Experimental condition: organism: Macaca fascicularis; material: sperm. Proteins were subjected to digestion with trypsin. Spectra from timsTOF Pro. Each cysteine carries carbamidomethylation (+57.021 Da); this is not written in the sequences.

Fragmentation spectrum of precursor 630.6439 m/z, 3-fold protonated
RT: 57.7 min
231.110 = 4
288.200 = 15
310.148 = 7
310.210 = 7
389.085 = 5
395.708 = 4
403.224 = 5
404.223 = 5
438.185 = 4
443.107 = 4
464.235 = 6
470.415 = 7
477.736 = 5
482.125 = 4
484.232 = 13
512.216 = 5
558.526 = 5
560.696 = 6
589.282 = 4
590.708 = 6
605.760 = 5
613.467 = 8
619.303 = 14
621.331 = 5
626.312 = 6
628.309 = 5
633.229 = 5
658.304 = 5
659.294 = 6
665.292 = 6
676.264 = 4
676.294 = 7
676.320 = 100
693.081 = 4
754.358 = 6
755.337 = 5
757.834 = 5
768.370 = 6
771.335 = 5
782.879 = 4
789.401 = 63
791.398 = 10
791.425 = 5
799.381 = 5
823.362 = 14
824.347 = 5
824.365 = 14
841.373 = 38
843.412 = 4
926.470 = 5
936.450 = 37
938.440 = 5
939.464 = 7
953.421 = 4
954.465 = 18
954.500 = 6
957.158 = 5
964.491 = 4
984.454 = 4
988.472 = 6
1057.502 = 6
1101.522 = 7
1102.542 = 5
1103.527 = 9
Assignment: TWSHLESIFIGSEDIR
Reliability: high
Molecular formula: C85H128N22O27
Calculated mass: 1888.9319 Da
Precursor error: -11.7 ppm
Matched intensity: 59%
Backbone bonds with an ion: 9 of 15
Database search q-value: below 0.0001
Measured neutral mass: 1888.910 Da
Fragment assignments:
mz,ion
288.200,y2
403.224,y3
619.303,y5
310.148,y5++
676.320,y6
789.401,y7
512.216,b4
754.358,b6
841.373,b7
954.465,b8
477.736,b8++
1101.522,b9
658.304,y6-H2O
659.294,y6-NH3
823.362,b7-H2O
936.450,b8-H2O
926.470,a8
824.365,b7-H2O isotope